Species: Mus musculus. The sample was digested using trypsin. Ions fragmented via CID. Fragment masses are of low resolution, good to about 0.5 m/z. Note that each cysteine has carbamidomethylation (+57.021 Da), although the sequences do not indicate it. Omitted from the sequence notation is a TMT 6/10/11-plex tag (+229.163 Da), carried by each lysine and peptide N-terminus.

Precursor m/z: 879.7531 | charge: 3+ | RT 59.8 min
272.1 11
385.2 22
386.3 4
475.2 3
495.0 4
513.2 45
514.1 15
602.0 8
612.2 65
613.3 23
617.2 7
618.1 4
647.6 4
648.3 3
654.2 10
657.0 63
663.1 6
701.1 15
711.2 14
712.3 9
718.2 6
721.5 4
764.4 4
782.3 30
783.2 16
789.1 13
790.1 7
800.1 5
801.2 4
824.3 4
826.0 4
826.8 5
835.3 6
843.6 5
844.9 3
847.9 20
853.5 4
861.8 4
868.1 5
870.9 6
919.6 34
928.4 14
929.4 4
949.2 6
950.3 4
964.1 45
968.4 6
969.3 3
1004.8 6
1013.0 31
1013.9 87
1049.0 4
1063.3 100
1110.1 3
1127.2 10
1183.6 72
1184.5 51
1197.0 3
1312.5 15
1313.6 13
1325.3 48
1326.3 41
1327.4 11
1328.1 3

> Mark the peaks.
272.1 -> y2 +PR, 385.2 -> y3 +L, 513.2 -> y4 +Q, 612.2 -> y5 +V, 711.2 -> y6 +V, 782.3 -> y7 +A, 968.4 -> y9 +SV, 1312.5 -> y12 +PSC, 657.0 -> y12^2, 617.2 -> b3 +QCV, 718.2 -> b4 +T, 789.1 -> b5 +A, 949.2 -> b6 +C, 1325.3 -> b9 +CSE, 835.3 -> b12^2 +PSC, 928.4 -> b14^2 +SV, 964.1 -> b15^2 +A, 1013.9 -> b16^2 +V, 1063.3 -> b17^2 +V, 1127.2 -> b18^2 +Q, 1183.6 -> b19^2 +L, 495.0 -> y4-H2O, 701.1 -> b4-NH3, 386.3 -> y3 M+1, 514.1 -> y4 M+1, 613.3 -> y5 M+1, 618.1 -> b3 M+1, 783.2 -> y7 M+1, 790.1 -> b5 M+1, 969.3 -> y9 M+1, 1313.6 -> y12 M+1, 1326.3 -> b9 M+1

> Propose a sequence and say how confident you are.
QCVTACCSEPSCSVAVVQLPR
Assignment confidence: 0.99
Alternatives: none in contention

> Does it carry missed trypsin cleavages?
None present.

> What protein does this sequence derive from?
Low-density lipoprotein receptor-related protein 11 (Lrp11, Q8CB67), residues 115 to 135.

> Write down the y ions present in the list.
y2, y3, y4, y5, y6, y7, y9 and y12.